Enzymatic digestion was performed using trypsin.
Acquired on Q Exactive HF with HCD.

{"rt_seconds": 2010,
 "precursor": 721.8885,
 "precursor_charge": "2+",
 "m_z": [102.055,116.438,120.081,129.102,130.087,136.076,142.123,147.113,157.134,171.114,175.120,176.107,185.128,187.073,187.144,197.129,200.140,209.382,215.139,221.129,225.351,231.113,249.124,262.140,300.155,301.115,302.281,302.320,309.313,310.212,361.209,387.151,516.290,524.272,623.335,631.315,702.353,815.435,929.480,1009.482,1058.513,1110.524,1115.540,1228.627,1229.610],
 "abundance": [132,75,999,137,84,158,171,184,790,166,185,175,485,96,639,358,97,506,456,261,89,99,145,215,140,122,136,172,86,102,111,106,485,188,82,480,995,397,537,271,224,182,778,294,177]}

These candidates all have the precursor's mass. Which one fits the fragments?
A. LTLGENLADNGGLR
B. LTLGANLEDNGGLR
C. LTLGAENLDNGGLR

Answer: A
Matching b and y ions: 10 for A, 7 for B and 7 for C.

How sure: good, 90%
Matched peaks: 102.06 (Imm-E), 157.13 (int(LA-CO)), 171.11 (int(LG)), 175.12 (y1), 185.13 (int(LA)), 187.07 (int(GE)), 187.14 (a2), 197.13 (b2-H2O), 215.14 (b2), 300.16 (int(LGE)), 301.12 (int(GEN)), 310.21 (b3-H2O), 516.29 (y5), 631.32 (y6), 702.35 (y7), 815.44 (y8), 929.48 (y9), 1058.51 (y10), 1115.54 (y11), 1228.63 (y12)